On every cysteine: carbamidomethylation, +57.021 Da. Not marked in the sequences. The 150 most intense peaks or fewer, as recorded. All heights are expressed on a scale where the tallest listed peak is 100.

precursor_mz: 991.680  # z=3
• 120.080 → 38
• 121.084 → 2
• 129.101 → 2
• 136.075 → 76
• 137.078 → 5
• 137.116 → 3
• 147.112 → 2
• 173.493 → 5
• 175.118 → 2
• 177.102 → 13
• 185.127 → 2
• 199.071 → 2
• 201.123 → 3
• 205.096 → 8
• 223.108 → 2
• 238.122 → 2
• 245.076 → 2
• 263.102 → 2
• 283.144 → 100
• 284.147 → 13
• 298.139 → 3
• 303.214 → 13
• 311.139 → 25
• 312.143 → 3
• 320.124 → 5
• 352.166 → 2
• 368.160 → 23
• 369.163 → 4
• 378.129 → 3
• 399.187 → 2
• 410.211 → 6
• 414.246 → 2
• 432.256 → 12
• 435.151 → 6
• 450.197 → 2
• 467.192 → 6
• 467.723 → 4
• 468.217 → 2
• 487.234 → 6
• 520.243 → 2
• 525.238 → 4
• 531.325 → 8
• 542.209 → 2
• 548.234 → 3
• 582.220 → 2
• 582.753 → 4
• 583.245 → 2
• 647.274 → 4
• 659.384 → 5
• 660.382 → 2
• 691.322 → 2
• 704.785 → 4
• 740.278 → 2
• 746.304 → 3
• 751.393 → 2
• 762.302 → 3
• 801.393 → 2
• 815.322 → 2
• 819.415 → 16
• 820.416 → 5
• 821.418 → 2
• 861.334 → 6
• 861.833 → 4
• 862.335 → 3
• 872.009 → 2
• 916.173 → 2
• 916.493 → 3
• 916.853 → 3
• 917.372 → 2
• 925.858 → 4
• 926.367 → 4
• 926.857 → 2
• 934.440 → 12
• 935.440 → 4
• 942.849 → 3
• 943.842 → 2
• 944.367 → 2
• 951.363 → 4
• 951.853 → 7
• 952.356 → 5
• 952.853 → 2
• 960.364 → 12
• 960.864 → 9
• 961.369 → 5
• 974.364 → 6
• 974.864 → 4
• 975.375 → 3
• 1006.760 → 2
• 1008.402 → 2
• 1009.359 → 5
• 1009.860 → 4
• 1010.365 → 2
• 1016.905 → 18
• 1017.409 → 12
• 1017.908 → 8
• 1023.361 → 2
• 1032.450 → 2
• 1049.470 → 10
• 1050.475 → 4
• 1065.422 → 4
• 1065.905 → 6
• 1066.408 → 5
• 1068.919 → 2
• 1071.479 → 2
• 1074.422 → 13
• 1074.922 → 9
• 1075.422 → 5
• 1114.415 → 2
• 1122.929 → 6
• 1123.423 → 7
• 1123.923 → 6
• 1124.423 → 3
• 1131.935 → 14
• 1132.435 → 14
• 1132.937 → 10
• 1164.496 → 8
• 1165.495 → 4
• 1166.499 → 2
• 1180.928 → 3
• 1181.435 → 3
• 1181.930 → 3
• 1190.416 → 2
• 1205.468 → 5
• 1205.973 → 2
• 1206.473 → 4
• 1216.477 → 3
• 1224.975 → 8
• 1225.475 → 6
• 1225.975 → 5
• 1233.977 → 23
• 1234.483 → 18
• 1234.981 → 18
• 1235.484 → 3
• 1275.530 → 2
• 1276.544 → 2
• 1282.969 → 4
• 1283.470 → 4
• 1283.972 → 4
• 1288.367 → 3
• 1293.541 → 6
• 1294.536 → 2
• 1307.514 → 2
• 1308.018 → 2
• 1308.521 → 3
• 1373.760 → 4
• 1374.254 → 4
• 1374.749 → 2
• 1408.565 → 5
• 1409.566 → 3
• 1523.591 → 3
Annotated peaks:
ion	m/z
y1 +K	147.11
y2 +R	303.21
y3 +E	432.26
y4 +V	531.33
y5 +Q	659.38
y6 +C	819.42
y6++	410.21
y7 +D	934.44
y7++	467.72
y8 +D	1049.47
y8++	525.24
y9 +D	1164.50
y9++	582.75
y10 +E	1293.54
y10++	647.27
y11 +D	1408.57
y11++	704.79
y12 +D	1523.59
y12++	762.30
b2 +YF	311.14
b3 +G	368.16
y1-H2O	129.10
y3-H2O	414.25
y8-NH3	1032.45
y10-H2O	1275.53
y14-H3PO4++	861.33
y15-H3PO4++	925.86
y16-H3PO4++	1009.36
y19-H3PO4++	1180.93
y21-H3PO4++	1282.97
a2	283.14
internal FG-CO	177.10
internal FG	205.10
internal ED	245.08
internal FD	263.10
internal GFD	320.12
internal FGF	352.17
internal FDD	378.13
internal GFDD	435.15
internal FGFD	467.19
Imm-F	120.08
Imm-Y	136.08
Imm-F iso1	121.08
Imm-Y iso1	137.08
a2 iso1	284.15
b2 iso1	312.14
b3 iso1	369.16
y7++ iso1	468.22
y9++ iso1	583.25
y5 iso1	660.38
y6 iso1	820.42
y6 iso2	821.42
y14-H3PO4++ iso1	861.83
y14-H3PO4++ iso2	862.34
y15-H3PO4++ iso1	926.37
y15-H3PO4++ iso2	926.86
y7 iso1	935.44
y16-H3PO4++ iso1	1009.86
y16-H3PO4++ iso2	1010.37
y8 iso1	1050.48
y9 iso1	1165.50
y9 iso2	1166.50
y19-H3PO4++ iso1	1181.44
y19-H3PO4++ iso2	1181.93
y10-H2O iso1	1276.54
y21-H3PO4++ iso1	1283.47
y21-H3PO4++ iso2	1283.97
y10 iso1	1294.54
y11 iso1	1409.57
Best candidate: YFGFDDLS(+79.97)ES(+79.97)EDDEDDDCQVERK
Confidence: 99%
Alternatives: nothing close
Calculated monoisotopic mass: 2972.0257 Da; Bonds covered: 14 of 22; Protein's organism: Homo sapiens; Measured neutral mass: 2972.018 Da; Residues the ladder does not order: Y1-F2, F4-E11

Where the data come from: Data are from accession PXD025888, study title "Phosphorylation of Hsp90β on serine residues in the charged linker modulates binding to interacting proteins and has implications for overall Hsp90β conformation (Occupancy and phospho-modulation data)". The sample under study is from Homo sapiens. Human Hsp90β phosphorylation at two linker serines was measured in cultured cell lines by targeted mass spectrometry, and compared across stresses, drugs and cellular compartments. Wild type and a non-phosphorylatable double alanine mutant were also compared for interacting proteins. Source instrument: Orbitrap Fusion.